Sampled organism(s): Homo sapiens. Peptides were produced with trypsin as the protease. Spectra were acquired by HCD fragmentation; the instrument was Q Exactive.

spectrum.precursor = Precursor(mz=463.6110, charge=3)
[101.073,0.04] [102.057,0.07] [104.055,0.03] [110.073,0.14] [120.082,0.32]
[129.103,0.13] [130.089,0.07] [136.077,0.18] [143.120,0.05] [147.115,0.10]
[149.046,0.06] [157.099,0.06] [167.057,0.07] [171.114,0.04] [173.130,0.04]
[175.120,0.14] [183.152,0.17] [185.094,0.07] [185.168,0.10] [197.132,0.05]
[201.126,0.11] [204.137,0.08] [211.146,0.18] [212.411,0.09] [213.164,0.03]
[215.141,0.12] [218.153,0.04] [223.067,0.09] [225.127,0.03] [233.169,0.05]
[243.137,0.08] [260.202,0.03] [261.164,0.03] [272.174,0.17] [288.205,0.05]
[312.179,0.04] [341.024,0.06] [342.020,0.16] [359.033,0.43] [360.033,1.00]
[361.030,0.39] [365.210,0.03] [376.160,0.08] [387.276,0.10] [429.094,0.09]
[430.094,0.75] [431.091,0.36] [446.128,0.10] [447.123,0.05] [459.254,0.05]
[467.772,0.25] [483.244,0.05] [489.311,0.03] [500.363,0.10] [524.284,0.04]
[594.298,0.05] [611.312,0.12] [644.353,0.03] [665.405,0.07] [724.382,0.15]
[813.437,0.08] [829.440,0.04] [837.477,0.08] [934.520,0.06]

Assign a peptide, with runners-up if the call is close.
ELVIPLIQNGHR (very high, 99%)

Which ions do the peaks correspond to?
175.120,y1
312.179,y2
483.244,y4
611.312,y5
724.382,y6
837.477,y7
934.520,y8
467.772,y8++
243.137,b2
459.254,y8-NH3++
225.127,b2-H2O
102.057,a1
215.141,a2
101.073,immonium Q
110.073,immonium H